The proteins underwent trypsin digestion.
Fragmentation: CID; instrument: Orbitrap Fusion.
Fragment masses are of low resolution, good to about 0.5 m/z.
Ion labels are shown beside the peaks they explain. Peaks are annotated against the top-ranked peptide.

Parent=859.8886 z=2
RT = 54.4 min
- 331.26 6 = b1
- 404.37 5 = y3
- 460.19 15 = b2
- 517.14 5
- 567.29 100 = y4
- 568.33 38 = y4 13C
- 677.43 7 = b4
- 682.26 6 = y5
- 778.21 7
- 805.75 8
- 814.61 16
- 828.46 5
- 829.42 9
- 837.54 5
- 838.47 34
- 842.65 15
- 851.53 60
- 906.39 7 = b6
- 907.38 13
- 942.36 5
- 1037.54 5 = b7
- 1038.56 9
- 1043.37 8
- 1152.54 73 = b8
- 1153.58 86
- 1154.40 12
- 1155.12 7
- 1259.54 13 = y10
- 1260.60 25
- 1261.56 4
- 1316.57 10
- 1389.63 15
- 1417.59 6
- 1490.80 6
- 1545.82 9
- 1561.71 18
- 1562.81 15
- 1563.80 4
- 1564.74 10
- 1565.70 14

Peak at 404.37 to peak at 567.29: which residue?
gap=162.92; residue=tyrosine (Y); residue mass=163.06

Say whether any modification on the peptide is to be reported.
Yes, it has a TMT 6/10/11-plex tag on the N-terminus and carbamidomethylation on C4.

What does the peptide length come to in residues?
12 residues in total.

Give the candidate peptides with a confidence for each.
[TMT6plex]-TEGC[Carbamidomethyl]TQMDYTQR
Probability correct: 0.99
Lower-ranked matches: none

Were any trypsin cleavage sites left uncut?
The peptide contains none.

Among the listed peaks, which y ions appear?
y3, y4, y5 and y10.

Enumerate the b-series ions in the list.
b1, b2, b4, b6, b7 and b8.

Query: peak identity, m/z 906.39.
m/z 906.39 = b6; the first 6 residues (TEGCTQ), charge 1+.